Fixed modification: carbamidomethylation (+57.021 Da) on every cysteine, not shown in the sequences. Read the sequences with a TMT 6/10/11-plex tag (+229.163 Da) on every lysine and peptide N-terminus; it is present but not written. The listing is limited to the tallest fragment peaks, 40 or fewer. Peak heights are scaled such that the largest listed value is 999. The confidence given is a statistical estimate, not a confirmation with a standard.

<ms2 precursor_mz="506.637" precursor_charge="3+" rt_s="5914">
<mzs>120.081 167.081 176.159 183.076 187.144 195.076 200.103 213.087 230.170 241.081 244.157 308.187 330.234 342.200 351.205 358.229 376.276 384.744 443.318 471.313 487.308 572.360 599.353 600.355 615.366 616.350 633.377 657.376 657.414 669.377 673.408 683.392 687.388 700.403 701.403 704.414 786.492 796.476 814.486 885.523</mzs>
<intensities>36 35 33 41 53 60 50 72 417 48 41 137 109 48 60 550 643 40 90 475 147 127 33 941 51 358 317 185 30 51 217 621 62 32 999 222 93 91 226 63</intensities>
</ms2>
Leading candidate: QLETLAQEK
Reliability: 99%
Formula: C61[13C]8H118N14[15N]2O21
Theoretical neutral mass: 1516.8867 Da
Bond coverage: 7 of 8
Precursor neutral mass: 1516.889 Da
Order not shown by the fragments: Q7-E8
Fragment ions: y1 (376.276) | y3 (633.377) | y4 (704.414) | b1 (358.229) | b2 (471.313) | b3 (600.355) | b4 (701.403) | b5 (814.486) | b6 (885.523) | y2-H2O (487.308) | y2-H2O²⁺ (244.157) | y3-H2O (615.366) | y3-NH3 (616.350) | y3-H2O²⁺ (308.187) | y4-NH3 (687.388) | b4-H2O (683.392) | b5-H2O (796.476) | a1 (330.234) | a2 (443.318) | a3 (572.360) | a4 (673.408) | a5 (786.492) | int(AQ) (200.103) | cleaved tag (230.170)

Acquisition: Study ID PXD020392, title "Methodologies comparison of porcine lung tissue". Taxonomy: Sus scrofa domesticus. Sample conditions: material: lung tissue; tmt mix: control and hydrogen sulfide inhalation lung samples; fraction: fraction 4. Proteins were subjected to digestion with trypsin. Instrument: Orbitrap Fusion Lumos; fragmentation: HCD.